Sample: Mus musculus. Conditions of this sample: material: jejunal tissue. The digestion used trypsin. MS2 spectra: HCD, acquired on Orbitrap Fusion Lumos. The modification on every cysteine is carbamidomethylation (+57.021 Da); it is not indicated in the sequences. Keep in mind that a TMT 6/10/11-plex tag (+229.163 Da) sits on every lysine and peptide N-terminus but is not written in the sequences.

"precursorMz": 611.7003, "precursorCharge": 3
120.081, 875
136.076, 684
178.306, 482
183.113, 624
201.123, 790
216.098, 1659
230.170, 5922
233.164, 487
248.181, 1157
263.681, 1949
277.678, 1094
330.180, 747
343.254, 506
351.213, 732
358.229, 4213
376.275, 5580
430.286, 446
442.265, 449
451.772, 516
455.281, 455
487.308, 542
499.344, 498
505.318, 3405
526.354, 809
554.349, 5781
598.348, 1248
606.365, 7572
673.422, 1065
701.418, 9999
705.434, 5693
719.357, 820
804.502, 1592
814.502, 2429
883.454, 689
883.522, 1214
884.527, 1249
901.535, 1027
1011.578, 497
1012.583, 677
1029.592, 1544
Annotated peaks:
y1+	376.275
y2+	505.318
y3+	606.365
y4+	705.434
y5+	804.502
b1+	358.229
b2+	455.281
b3+	554.349
b4+	701.418
b5+	814.502
b6+	901.535
b7+	1029.592
y2-H2O+	487.308
b6-H2O+	883.522
b7-H2O+	1011.578
a3+	526.354
a4+	673.422
internal IS-H2O	183.113
internal IS	201.123
internal SQ	216.098
imm F	120.081
tag ion	230.170
b6-H2O+ isotope	884.527
Best hit: QPVFISQVVTEK
ID confidence: 0.99
Lower-ranked matches: nothing close
PTMs: only the fixed ones
Error: -1.2 ppm
Intensity explained: 83%
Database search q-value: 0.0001
Protein match: Protein transport protein Sec31A (Sec31a, Q3UPL0)
Protein positions: 424-435
Neutral mass: 1832.079 Da